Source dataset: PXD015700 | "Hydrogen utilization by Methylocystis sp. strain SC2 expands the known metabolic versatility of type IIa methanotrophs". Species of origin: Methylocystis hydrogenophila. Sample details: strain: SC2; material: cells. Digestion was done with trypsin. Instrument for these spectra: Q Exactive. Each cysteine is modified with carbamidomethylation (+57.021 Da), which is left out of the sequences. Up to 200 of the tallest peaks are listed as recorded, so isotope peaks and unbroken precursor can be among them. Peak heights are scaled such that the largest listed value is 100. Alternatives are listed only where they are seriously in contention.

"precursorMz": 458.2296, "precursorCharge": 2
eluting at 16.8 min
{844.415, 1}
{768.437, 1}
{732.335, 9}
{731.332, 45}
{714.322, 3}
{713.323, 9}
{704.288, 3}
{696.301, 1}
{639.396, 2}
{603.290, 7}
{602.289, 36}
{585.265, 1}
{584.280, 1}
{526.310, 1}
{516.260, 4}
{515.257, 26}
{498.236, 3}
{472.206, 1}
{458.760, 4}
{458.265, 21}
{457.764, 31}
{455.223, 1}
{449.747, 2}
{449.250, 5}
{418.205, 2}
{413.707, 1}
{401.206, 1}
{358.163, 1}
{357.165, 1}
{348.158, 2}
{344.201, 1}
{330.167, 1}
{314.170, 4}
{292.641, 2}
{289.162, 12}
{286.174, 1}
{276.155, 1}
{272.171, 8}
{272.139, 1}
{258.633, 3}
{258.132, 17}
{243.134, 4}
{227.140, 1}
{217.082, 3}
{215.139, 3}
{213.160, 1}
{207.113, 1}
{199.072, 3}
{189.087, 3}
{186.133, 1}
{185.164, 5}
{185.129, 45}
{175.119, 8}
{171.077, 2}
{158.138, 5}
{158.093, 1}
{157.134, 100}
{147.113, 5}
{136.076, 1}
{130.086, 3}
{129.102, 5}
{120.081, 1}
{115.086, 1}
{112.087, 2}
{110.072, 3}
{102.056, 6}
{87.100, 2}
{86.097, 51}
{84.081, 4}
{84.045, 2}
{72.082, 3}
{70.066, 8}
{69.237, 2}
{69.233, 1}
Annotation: 175.12 (y1), 289.16 (y2), 418.21 (y3), 515.26 (y4), 258.13 (y4++), 602.29 (y5), 731.33 (y6), 844.42 (y7), 185.13 (b2), 314.17 (b3), 401.21 (b4), 158.09 (y1-NH3), 272.14 (y2-NH3), 498.24 (y4-NH3), 584.28 (y5-H2O), 585.27 (y5-NH3), 292.64 (y5-H2O++), 713.32 (y6-H2O), 357.17 (y6-H2O++), 413.71 (y7-H2O++), 157.13 (a2), 286.17 (a3), 189.09 (ES-CO internal), 199.07 (ES-H2O internal), 215.14 (LE-CO internal), 217.08 (ES internal), 243.13 (LE internal), 330.17 (LES internal), 70.07 (immonium P), 84.05 (immonium E-H2O), 86.10 (immonium L/I), 102.06 (immonium E), 112.09 (immonium R-NH3), 87.10 (immonium L/I 13C), 158.14 (a2 13C), 186.13 (b2 13C), 258.63 (y4++ 13C), 516.26 (y4 13C), 603.29 (y5 13C), 714.32 (y6-H2O 13C), 732.34 (y6 13C)
What it could be: {"ALESPENR": "99%"}
Molecular formula: C37H62N12O15 | Monoisotopic mass: 914.4458 Da | Backbone bonds with an ion: 7 of 7 | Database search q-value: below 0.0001 | Precursor neutral mass: 914.445 Da | Order taken from the database: none